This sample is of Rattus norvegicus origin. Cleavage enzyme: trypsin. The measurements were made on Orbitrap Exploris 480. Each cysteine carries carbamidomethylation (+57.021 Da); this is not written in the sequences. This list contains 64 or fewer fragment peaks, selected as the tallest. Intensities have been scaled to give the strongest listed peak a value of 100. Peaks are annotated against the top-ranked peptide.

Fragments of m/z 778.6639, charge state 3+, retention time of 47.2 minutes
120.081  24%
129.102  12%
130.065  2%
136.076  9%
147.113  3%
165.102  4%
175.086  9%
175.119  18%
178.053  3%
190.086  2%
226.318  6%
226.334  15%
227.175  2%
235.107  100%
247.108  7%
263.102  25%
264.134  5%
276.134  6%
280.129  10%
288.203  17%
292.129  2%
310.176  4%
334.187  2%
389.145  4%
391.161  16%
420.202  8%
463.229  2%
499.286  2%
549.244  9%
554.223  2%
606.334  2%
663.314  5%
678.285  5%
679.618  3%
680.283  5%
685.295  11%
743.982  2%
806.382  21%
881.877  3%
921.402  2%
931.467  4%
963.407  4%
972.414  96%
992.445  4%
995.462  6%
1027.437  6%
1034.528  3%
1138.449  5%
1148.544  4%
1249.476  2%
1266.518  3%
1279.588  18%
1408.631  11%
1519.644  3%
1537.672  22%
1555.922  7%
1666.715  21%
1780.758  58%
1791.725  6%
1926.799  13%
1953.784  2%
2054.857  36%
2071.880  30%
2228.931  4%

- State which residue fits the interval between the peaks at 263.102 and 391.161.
  A gap of 128.059 fits glutamine (Q), residue mass 128.059.

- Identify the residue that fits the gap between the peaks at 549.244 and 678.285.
  The gap is 129.041, which matches glutamate (E), residue mass 129.043.

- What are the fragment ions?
  175.119 (y1 +R), 420.202 (y3 +MN), 549.244 (y4 +E), 678.285 (y5 +E), 806.382 (y6 +K), 921.402 (y7 +D), 992.445 (y8 +A), 1148.544 (y9 +R), 1279.588 (y10 +M), 1408.631 (y11 +E), 1537.672 (y12 +E), 1666.715 (y13 +E), 1780.758 (y14 +N), 972.414 (y15++ +Y), 2071.880 (y16 +Q), 263.102 (b2 +DF), 391.161 (b3 +Q), 554.223 (b4 +Y), 881.877 (y14-H2O++), 1926.799 (y15-NH3), 963.407 (y15-H2O++), 2054.857 (y16-NH3), 1027.437 (y16-H2O++), 235.107 (a2), 264.134 (int. QY-CO), 276.134 (int. FQ), 292.129 (int. QY), 120.081 (imm. F), 136.076 (imm. Y)

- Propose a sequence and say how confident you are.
  DFQYNEEEMRADKEEMNR, 0.99

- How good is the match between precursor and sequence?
  Calc. m/z 778.6636, error +0.4 ppm.

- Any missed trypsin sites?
  Uncut after R10 and K13; total 2.

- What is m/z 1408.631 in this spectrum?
  For m/z 1408.631, the assignment is y11: the last 11 residues (EMRADKEEMNR), charge 1+.

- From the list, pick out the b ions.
  b2, b3 and b4.